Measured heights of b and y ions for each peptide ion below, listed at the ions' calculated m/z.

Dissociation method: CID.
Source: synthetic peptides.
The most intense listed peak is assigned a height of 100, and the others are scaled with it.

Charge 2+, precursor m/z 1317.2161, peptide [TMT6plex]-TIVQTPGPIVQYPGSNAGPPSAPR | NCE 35
ion at 444.302, 15 (b_2)
ion at 527.294, 1 (y_5)
ion at 543.370, 19 (b_3)
ion at 624.346, 8 (y_6)
ion at 671.429, 38 (b_4)
ion at 681.368, 7 (y_7)
ion at 752.405, 5 (y_8)
ion at 772.477, 50 (b_5)
ion at 854.444, 1 (y_17^2+)
ion at 866.448, 5 (y_9)
ion at 869.529, 1 (b_6)
ion at 926.551, 7 (b_7)
ion at 931.481, 8 (y_19^2+)
ion at 953.480, 3 (y_10)
ion at 982.005, 3 (y_20^2+)
ion at 1010.501, 6 (y_11)
ion at 1023.604, 1 (b_8)
ion at 1107.554, 65 (y_12)
ion at 1136.688, 12 (b_9)
ion at 1235.756, 12 (b_10)
ion at 1270.617, 22 (y_13)
ion at 1363.815, 11 (b_11)
ion at 1398.676, 15 (y_14)
ion at 1497.745, 18 (y_15)
ion at 1526.878, 18 (b_12)
ion at 1610.828, 1 (y_16)
ion at 1707.881, 10 (y_17)
ion at 1764.903, 11 (y_18)
ion at 1861.956, 100 (y_19)
ion at 1882.027, 2 (b_16)
ion at 1953.064, 3 (b_17)
ion at 1963.003, 15 (y_20)

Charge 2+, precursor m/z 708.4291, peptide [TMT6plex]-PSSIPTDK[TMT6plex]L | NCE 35
ion at 414.255, 9 (b_2)
ion at 489.360, 100 (y_2)
ion at 501.287, 35 (b_3)
ion at 501.805, 9 (y_7^2+)
ion at 604.387, 3 (y_3)
ion at 614.371, 63 (b_4)
ion at 642.882, 32 (b_8^2+)
ion at 802.487, 99 (y_5)
ion at 812.472, 3 (b_6)
ion at 915.571, 10 (y_6)
ion at 927.498, 77 (b_7)
ion at 1002.603, 8 (y_7)
ion at 1089.635, 3 (y_8)

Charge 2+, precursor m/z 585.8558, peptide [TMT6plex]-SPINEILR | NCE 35
ion at 175.119, 10 (y_1)
ion at 288.203, 5 (y_2)
ion at 317.202, 30 (b_1)
ion at 401.287, 33 (y_3)
ion at 427.758, 1 (y_7^2+)
ion at 527.339, 15 (b_3)
ion at 530.330, 4 (y_4)
ion at 641.382, 13 (b_4)
ion at 644.373, 6 (y_5)
ion at 757.457, 3 (y_6)
ion at 770.425, 72 (b_5)
ion at 854.509, 100 (y_7)
ion at 883.509, 45 (b_6)
ion at 996.593, 36 (b_7)

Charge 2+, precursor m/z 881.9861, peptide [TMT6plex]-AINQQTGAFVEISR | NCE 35
ion at 262.151, 4 (y_2)
ion at 301.207, 46 (b_1)
ion at 375.235, 40 (y_3)
ion at 414.291, 43 (b_2)
ion at 490.264, 1 (y_9^2+)
ion at 504.278, 24 (y_4)
ion at 528.334, 38 (b_3)
ion at 603.346, 18 (y_5)
ion at 656.393, 37 (b_4)
ion at 731.886, 2 (y_13^2+)
ion at 750.414, 29 (y_6)
ion at 784.451, 68 (b_5)
ion at 821.452, 15 (y_7)
ion at 878.473, 2 (y_8)
ion at 885.499, 5 (b_6)
ion at 942.521, 20 (b_7)
ion at 979.521, 64 (y_9)
ion at 1013.558, 59 (b_8)
ion at 1107.579, 52 (y_10)
ion at 1160.626, 41 (b_9)
ion at 1235.638, 36 (y_11)
ion at 1259.695, 47 (b_10)
ion at 1349.681, 100 (y_12)
ion at 1388.737, 65 (b_11)
ion at 1462.765, 64 (y_13)
ion at 1501.821, 18 (b_12)
ion at 1588.853, 18 (b_13)

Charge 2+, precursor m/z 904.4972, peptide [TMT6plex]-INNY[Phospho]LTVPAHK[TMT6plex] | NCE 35
ion at 343.254, 4 (b_1)
ion at 376.276, 22 (y_1)
ion at 457.297, 5 (b_2)
ion at 513.335, 11 (y_2)
ion at 571.340, 2 (b_3)
ion at 584.372, 1 (y_3)
ion at 676.352, 2 (y_9^2+)
ion at 681.424, 100 (y_4)
ion at 716.863, 2 (b_10^2+)
ion at 733.374, 2 (y_10^2+)
ion at 780.493, 63 (y_5)
ion at 814.370, 8 (b_4)
ion at 881.541, 12 (y_6)
ion at 927.454, 4 (b_5)
ion at 994.625, 7 (y_7)
ion at 1028.502, 71 (b_6)
ion at 1127.570, 33 (b_7)
ion at 1295.660, 4 (b_9)
ion at 1351.697, 4 (y_9)
ion at 1432.719, 8 (b_10)
ion at 1465.740, 3 (y_10)

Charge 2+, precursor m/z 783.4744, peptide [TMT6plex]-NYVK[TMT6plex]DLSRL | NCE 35
ion at 344.213, 5 (b_1)
ion at 375.235, 18 (y_3)
ion at 482.305, 2 (b_4^2+)
ion at 488.319, 72 (y_4)
ion at 507.276, 7 (b_2)
ion at 530.340, 1 (y_7^2+)
ion at 539.818, 19 (b_5^2+)
ion at 596.361, 5 (b_6^2+)
ion at 603.346, 7 (y_5)
ion at 606.345, 6 (b_3)
ion at 611.871, 3 (y_8^2+)
ion at 639.877, 4 (b_7^2+)
ion at 717.927, 68 (b_8^2+)
ion at 960.604, 7 (y_6)
ion at 963.603, 6 (b_4)
ion at 1059.672, 6 (y_7)
ion at 1078.630, 100 (b_5)
ion at 1191.714, 2 (b_6)
ion at 1222.736, 6 (y_8)
ion at 1278.746, 2 (b_7)